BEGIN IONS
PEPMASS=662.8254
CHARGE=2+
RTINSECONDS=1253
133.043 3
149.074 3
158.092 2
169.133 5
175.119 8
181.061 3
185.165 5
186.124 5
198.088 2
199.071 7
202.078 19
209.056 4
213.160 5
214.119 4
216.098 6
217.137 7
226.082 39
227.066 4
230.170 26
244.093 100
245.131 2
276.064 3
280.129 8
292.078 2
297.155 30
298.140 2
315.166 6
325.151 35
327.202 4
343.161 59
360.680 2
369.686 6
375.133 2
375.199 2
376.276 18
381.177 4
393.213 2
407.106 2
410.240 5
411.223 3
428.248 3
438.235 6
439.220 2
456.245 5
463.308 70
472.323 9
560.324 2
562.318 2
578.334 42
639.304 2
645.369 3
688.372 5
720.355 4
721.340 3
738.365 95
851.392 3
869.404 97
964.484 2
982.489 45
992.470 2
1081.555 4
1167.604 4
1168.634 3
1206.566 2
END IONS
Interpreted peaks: 376.276: y1+ +K(+229.16); 463.308: y2+ +S; 578.334: y3+ +D; 738.365: y4+ +C(+57.02); 369.686: y4++; 869.404: y5+ +M; 982.489: y6+ +L; 1081.555: y7+ +V; 244.093: b2+ +EN; 343.161: b3+ +V; 456.245: b4+ +L; 560.324: y3-H2O+; 720.355: y4-H2O+; 721.340: y4-NH3+; 360.680: y4-H2O++; 851.392: y5-H2O+; 964.484: y6-H2O+; 226.082: b2-H2O+; 227.066: b2-NH3+; 325.151: b3-H2O+; 438.235: b4-H2O+; 439.220: b4-NH3+; 216.098: a2+; 315.166: a3+; 428.248: a4+; 185.165: VL-CO internal; 186.124: NV-CO internal; 213.160: VL internal; 214.119: NV internal; 217.137: LM-CO internal; 245.131: LM internal; 276.064: C(+57.02)D internal; 292.078: MC(+57.02) internal; 327.202: NVL internal; 407.106: MC(+57.02)D internal; 133.043: immonium C(cam); 230.170: intact tag
Matches:
* ENVLMC(+57.02)DSK(+229.16): 99%
Elemental formula: C51[13C]4H94N13[15N]O19S2; Error: -0.2 ppm; Backbone bonds with an ion: 7 of 8; Observed mass: 1323.636 Da; Order taken from the database: E1-N2

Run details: Sample organism: Chryseobacterium sp. P567. The sample: strain: WX1; material: cells; time: 24 h; medium: doxycycline degradation medium. The proteins underwent trypsin digestion. Instrument: Orbitrap Exploris 480 (fragmentation by HCD).